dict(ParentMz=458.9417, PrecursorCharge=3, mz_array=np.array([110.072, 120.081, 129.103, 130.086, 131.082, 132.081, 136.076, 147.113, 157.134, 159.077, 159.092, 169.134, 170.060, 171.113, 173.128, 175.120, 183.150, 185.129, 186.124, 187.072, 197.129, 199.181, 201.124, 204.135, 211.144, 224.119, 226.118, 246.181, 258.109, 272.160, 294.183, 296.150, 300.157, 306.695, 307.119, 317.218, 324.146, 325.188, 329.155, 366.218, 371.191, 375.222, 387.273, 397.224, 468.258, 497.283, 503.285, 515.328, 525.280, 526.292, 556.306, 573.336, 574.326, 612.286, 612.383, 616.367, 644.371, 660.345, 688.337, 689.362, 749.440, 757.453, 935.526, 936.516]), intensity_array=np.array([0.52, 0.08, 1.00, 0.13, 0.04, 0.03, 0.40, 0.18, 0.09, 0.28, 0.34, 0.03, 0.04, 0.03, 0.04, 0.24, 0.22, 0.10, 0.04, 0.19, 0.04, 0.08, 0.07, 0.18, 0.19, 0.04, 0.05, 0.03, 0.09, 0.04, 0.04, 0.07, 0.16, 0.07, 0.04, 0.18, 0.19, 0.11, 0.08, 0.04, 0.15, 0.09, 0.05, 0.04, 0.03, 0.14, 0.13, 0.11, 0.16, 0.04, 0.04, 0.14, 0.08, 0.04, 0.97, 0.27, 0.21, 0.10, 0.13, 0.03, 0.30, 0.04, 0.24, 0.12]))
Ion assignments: y1 +R (175.120); y3 +VL (387.273); y4 +Q (515.328); y5 +P (612.383); y5²⁺ (306.695); y6 +H (749.440); y6²⁺ (375.222); y7 +W (935.526); y7²⁺ (468.258); y9²⁺ +PL (573.336); int(PQV) (325.188); int(PLW) (397.224); imm. H (110.072); imm. W (159.092)
Peptide: KTPLWHPQVLR (confidence 0.90)
Mods: none | Calculated monoisotopic mass: 1373.7932 Da | Share of listed intensity explained: 34% | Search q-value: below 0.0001 | Source protein: Translation initiation factor eIF2B subunit alpha (NCU04344, Q7RX32) | Residues: 270-280 | Neutral mass: 1373.803 Da | Residues whose order the peaks leave open: K1-T2, P3-L4, V9-L10

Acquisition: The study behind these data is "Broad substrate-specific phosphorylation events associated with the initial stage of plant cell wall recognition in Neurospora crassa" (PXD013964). The origin of the sample is Neurospora crassa. Peptides were produced with trypsin as the protease. MS instrument: Q Exactive.